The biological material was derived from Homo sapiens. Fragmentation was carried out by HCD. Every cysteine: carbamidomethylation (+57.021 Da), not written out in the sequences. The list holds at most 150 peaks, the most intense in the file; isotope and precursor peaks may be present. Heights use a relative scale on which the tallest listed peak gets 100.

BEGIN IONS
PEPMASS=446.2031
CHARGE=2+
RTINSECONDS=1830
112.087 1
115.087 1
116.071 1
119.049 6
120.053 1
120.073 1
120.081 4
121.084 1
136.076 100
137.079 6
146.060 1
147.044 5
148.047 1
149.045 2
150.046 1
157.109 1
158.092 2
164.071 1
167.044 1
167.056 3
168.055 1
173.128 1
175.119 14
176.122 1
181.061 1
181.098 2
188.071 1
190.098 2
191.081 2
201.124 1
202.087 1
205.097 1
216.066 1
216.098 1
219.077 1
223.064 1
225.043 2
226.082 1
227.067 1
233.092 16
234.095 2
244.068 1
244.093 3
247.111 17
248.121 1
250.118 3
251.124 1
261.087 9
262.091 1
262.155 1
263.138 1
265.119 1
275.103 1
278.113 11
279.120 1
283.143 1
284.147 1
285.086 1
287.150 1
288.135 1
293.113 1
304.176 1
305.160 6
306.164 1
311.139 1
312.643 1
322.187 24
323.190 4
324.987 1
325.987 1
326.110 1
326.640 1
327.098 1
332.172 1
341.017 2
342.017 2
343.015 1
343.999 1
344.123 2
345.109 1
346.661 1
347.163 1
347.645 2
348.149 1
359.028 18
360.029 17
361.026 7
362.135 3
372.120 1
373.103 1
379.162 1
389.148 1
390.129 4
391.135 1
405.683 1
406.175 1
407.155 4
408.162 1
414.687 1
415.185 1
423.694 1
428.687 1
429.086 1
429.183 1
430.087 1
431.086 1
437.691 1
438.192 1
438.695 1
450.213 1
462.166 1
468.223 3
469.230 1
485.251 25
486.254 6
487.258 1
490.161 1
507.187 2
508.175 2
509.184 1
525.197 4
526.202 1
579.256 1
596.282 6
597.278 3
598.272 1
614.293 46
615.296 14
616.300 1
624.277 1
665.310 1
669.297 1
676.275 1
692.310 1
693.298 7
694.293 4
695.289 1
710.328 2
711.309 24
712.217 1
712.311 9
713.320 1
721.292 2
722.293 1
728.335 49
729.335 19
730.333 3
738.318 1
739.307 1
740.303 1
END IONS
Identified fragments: 112.087 imm(R-NH3), 120.081 imm(F), 121.084 imm(F) M+1, 136.076 imm(Y), 137.079 imm(Y) M+1, 157.109 y1-H2O, 158.092 y1-NH3, 175.119 y1, 176.122 y1 M+1, 216.098 internal NE-CO, 226.082 internal NE-H2O, 244.093 internal NE, 250.118 a2, 251.124 a2 M+1, 261.087 b2-NH3, 262.091 b2-NH3 M+1, 265.119 internal EY-CO, 275.103 internal EY-H2O, 278.113 b2, 283.143 internal YF-CO, 284.147 internal YF-CO M+1, 293.113 internal EY, 304.176 y2-H2O, 305.160 y2-NH3, 306.164 y2-NH3 M+1, 311.139 internal YF, 322.187 y2, 323.190 y2 M+1, 379.162 a3, 389.148 b3-H2O, 390.129 b3-NH3, 391.135 b3-NH3 M+1, 407.155 b3, 408.162 b3 M+1, 437.691 precursor-NH3²⁺, 438.192 precursor-NH3²⁺ M+1, 438.695 precursor-NH3²⁺ M+2, 468.223 y3-NH3, 469.230 y3-NH3 M+1, 485.251 y3, 486.254 y3 M+1, 487.258 y3 M+2, 596.282 y4-H2O, 614.293 y4, 615.296 y4 M+1, 616.300 y4 M+2, 710.328 y5-H2O, 711.309 y5-NH3, 712.311 y5-NH3 M+1, 713.320 y5-NH3 M+2, 728.335 y5, 729.335 y5 M+1, 730.333 y5 M+2
Interpretation: YNEYFR
Confidence: firm, 99%
Formula: C42H54N10O12; Calculated mass: 890.3923 Da; Explained intensity: 70%; Cleavages seen: 5 of 5; Observed mass: 890.392 Da; Residues the ladder does not order: none